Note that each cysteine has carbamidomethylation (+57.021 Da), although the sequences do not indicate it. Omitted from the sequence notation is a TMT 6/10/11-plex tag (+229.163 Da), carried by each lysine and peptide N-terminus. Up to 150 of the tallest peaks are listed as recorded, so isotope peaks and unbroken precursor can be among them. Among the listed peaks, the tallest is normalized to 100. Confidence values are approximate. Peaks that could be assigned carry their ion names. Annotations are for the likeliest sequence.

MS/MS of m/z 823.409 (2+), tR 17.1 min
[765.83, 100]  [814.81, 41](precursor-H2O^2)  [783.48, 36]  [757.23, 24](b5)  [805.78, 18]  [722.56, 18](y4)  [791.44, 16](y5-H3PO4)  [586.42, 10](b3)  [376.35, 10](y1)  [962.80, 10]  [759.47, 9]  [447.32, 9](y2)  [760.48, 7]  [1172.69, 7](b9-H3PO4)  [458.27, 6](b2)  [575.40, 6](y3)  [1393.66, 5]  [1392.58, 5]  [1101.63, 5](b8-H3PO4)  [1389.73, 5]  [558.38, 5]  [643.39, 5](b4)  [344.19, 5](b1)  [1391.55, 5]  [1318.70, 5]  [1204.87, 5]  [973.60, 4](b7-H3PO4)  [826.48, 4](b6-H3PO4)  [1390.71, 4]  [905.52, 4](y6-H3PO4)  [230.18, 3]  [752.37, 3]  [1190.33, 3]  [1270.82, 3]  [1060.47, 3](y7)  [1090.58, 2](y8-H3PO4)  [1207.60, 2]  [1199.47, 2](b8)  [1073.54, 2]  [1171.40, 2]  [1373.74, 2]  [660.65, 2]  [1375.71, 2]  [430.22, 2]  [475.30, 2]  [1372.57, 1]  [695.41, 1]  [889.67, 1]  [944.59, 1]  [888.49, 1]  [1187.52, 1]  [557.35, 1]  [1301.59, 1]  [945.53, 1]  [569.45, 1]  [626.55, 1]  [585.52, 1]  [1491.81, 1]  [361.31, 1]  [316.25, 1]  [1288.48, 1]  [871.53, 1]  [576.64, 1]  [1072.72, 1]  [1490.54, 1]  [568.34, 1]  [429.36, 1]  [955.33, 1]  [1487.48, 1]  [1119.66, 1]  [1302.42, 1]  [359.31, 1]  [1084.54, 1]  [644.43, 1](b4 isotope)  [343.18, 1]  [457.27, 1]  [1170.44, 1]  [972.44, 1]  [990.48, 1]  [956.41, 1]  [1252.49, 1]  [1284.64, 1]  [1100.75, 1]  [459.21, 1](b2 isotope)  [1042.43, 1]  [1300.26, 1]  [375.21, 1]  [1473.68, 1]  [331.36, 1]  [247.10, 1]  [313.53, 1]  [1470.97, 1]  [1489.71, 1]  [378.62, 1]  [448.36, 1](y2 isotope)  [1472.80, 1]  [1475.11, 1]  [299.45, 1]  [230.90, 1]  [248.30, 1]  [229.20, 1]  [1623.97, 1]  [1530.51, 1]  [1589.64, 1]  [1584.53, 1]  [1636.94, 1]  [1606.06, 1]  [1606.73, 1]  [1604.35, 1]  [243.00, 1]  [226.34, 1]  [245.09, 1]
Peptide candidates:
1. NNQGNS(+79.97)FQAK: confident
Chemical formula: C61[13C]8H111N18[15N]2O24P; Monoisotopic mass: 1644.8027 Da; Share of listed intensity explained: 40%; Bonds covered: 9 of 9; Protein match: PHD finger protein 20-like protein 1 (PHF20L1, A8MW92); Position in protein: 265-274; Taxon: Homo sapiens; Measured neutral mass: 1644.803 Da; Order not shown by the fragments: none

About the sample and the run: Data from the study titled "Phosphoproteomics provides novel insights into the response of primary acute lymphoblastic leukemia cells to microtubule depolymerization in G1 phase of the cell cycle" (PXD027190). Derived from Homo sapiens. RIPA lysis, FASP trypsin/LysC digestion, TMT10-plex labelling, TiO2 and Fe-NTA phosphopeptide enrichment, basic pH RP fractionation into 18 super-fractions, nanoLC C18, Orbitrap Fusion Lumos SPS-MS3. Recorded for this sample: strain: ALL-5 primary acute lymphoblastic leukemia cells; material: cells (G1 phase, elutriated); health: acute lymphoblastic leukemia; medium: Iscove's Modified Dulbecco's Medium with supplements; extract: phosphopeptide enriched (TiO2 and Fe-NTA). Protease for the digest: trypsin. For these measurements the instrument was Orbitrap Fusion Lumos. Low-resolution MS/MS; allow 0.5 m/z on fragment masses.